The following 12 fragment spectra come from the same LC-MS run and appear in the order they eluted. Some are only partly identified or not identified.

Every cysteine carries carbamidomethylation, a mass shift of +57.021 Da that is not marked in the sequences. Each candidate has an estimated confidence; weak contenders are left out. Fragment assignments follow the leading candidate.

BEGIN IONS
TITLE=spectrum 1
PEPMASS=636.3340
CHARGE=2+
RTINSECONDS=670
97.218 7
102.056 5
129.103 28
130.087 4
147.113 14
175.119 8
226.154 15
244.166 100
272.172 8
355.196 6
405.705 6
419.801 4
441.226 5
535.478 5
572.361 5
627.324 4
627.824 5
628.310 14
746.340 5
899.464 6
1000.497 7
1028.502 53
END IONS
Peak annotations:
y1 +K	147.113
y2 +P	244.166
b6	628.310
b9 +VTA	899.464
b10 +E	1028.502
y1-H2O	129.103
y1-NH3	130.087
y2-H2O	226.154
y3-H2O	355.196
b8-H2O²⁺	405.705
b9-H2O²⁺	441.226
parent-H2O²⁺	627.324
parent-NH3²⁺	627.824
imm(E)	102.056
Possible peptides:
#1 RAPTSDVTAEPK - good

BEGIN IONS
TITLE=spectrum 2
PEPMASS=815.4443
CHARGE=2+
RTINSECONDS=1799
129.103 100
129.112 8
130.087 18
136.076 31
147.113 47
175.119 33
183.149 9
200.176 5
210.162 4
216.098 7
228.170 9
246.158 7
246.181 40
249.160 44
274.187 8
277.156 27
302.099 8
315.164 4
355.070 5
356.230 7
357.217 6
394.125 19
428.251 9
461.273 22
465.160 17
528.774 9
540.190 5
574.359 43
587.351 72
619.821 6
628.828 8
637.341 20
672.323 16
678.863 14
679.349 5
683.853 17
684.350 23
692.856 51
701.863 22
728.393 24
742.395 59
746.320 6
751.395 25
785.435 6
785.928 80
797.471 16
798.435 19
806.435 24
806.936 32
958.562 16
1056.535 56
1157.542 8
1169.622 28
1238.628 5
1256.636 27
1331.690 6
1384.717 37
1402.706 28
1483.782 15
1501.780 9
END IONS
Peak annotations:
y1 +K	147.113
y2 +V	246.181
y5 +GTG	461.273
y6 +L	574.359
y10	958.562
b6	672.323
b10	1056.535
b10²⁺	528.774
b11 +L	1169.622
b14 +GTG	1384.717
b14²⁺	692.856
b15 +V	1483.782
b15²⁺	742.395
y1-H2O	129.103
y1-NH3	130.087
y2-H2O	228.170
b14-H2O²⁺	683.853
b14-NH3²⁺	684.350
parent-H2O²⁺	806.435
parent-NH3²⁺	806.936
internal GTG	216.098
Possible peptides:
#1 DDLRATVDVALGTGVK - speculative
#2 DDLRATVDVAGLTGVK - speculative
Two adjacent residues could be the other way round.

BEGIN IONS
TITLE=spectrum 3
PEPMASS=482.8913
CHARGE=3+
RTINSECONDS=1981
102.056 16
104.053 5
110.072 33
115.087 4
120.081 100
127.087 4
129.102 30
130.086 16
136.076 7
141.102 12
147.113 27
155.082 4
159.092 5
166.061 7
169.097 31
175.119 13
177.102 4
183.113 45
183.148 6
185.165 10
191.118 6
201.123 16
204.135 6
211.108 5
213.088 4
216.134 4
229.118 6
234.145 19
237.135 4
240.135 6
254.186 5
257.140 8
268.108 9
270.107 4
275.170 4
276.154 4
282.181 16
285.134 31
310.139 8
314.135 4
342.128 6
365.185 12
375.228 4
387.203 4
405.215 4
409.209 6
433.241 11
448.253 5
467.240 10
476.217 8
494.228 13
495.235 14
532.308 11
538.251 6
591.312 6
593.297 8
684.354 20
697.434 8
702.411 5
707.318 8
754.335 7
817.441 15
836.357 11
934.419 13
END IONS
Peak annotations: none made
Possible peptides: no confident match

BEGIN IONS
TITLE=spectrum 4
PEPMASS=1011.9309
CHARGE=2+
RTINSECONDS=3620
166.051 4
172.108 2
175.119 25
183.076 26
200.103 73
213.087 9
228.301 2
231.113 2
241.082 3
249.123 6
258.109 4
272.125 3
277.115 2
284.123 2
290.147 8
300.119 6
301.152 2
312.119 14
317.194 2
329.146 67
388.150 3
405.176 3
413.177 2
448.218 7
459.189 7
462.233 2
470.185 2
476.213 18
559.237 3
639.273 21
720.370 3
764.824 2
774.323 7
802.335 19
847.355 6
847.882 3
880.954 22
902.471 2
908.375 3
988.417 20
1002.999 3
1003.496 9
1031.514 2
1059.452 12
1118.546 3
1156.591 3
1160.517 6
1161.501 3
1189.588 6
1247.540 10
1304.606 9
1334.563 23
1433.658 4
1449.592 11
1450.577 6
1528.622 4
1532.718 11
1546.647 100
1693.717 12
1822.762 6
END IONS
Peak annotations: none made
Possible peptides: no reliable match

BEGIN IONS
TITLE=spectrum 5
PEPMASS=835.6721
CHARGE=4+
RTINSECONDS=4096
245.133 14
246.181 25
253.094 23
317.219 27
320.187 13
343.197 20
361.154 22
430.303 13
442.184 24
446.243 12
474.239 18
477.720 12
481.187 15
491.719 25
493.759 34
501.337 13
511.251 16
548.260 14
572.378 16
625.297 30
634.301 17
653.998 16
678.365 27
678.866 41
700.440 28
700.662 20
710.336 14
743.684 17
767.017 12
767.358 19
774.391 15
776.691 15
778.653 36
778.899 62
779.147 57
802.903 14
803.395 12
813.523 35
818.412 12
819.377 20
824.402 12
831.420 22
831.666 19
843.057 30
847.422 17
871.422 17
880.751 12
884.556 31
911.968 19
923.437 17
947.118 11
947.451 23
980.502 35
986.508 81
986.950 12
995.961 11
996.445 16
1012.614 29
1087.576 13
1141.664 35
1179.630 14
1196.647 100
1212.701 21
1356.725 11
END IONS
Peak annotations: none made
Possible peptides: no reliable match

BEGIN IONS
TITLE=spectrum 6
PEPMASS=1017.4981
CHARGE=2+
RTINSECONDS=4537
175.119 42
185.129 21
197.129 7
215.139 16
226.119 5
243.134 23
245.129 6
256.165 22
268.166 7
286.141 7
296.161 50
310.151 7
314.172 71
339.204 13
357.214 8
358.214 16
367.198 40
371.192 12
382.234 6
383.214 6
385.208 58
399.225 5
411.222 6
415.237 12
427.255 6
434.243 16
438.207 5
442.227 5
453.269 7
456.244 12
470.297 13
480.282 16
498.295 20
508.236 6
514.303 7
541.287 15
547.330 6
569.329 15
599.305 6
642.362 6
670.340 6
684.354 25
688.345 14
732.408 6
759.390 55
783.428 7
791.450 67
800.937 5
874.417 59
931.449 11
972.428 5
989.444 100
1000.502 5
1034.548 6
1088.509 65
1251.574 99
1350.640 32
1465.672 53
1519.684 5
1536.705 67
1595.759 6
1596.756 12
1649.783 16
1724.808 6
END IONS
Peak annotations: none made
Possible peptides: unidentified

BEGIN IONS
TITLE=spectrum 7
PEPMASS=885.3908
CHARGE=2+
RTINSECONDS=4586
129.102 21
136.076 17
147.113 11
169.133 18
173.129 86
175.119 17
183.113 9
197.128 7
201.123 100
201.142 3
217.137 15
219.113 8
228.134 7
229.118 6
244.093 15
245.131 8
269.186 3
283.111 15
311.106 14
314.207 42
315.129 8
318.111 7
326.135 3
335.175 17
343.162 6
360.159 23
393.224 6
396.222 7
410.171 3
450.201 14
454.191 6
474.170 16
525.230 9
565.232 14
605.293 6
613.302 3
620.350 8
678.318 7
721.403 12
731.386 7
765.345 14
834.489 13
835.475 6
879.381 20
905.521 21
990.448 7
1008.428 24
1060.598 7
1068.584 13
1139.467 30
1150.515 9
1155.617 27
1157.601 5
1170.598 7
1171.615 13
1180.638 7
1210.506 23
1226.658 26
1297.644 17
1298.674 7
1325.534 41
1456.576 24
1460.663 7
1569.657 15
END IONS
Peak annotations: none made
Possible peptides: unidentified

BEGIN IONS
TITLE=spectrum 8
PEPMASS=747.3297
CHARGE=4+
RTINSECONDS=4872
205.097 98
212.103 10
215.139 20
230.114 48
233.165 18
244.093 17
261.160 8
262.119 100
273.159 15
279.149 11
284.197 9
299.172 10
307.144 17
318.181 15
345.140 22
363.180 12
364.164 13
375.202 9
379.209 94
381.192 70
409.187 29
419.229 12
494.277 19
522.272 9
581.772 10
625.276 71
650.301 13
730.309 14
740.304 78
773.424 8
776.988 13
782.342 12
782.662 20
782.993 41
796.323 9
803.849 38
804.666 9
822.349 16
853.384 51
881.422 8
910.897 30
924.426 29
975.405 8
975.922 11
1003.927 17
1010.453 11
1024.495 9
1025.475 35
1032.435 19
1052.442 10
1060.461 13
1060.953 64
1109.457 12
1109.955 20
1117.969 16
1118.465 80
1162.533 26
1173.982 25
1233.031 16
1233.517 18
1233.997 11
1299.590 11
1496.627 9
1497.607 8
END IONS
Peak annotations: none made
Possible peptides: unidentified
Several fragments fit a peptide of similar m/z: GFGFITQDGGGEDVFCHHTAINMDGFR/4 at m/z 747.08, with b2 205.097, b3 262.119, y3 379.209, b4 409.187, b5 522.272, y5 625.276, y9 1024.495

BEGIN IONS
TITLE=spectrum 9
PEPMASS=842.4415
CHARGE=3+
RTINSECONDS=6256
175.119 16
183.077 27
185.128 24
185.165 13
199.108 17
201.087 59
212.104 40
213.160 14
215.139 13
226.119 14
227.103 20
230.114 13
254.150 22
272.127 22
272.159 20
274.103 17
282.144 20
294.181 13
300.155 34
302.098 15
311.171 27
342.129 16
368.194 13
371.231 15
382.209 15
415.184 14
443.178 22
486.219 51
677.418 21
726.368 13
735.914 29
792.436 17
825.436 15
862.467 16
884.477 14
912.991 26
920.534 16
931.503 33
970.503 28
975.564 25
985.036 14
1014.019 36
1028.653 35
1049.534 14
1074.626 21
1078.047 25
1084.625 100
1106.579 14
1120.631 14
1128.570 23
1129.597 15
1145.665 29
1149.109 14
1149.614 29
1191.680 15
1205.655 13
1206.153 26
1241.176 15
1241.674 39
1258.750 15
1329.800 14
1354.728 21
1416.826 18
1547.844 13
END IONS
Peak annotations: none made
Possible peptides: unknown

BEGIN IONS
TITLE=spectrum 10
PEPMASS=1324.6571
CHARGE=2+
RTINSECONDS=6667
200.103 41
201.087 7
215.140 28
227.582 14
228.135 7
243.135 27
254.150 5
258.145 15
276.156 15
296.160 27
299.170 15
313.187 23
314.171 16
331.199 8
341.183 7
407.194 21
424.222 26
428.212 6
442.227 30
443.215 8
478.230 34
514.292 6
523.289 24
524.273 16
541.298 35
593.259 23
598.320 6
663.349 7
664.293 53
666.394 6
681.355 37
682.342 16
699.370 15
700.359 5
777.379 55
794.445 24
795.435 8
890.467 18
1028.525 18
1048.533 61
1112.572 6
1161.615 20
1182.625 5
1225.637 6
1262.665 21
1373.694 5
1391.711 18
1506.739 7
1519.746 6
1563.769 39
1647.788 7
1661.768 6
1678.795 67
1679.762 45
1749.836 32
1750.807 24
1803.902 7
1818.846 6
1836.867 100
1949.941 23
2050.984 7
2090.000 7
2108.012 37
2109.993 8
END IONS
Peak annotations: none made
Possible peptides: none found

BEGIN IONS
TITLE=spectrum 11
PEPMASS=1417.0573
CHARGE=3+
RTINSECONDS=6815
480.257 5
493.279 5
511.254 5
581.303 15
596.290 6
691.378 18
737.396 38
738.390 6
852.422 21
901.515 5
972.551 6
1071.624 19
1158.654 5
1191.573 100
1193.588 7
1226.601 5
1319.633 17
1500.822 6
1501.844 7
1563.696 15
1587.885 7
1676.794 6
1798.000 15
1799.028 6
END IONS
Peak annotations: none made
Possible peptides: no reliable match

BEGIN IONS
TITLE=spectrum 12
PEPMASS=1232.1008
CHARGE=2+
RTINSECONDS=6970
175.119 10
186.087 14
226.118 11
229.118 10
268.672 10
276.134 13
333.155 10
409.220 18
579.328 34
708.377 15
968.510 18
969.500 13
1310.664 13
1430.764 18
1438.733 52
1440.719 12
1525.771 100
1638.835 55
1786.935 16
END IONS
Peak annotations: none made
Possible peptides: no confident match

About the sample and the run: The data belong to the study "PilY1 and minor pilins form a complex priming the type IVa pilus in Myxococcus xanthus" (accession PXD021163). Sample species: Myxococcus xanthus DK 1622. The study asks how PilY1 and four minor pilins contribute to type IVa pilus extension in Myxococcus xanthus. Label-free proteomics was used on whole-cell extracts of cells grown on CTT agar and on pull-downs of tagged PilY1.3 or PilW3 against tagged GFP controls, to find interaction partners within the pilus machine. The sample: strain: DK1622 derivative. Peptides were generated by digestion with trypsin. The instrument was Q Exactive.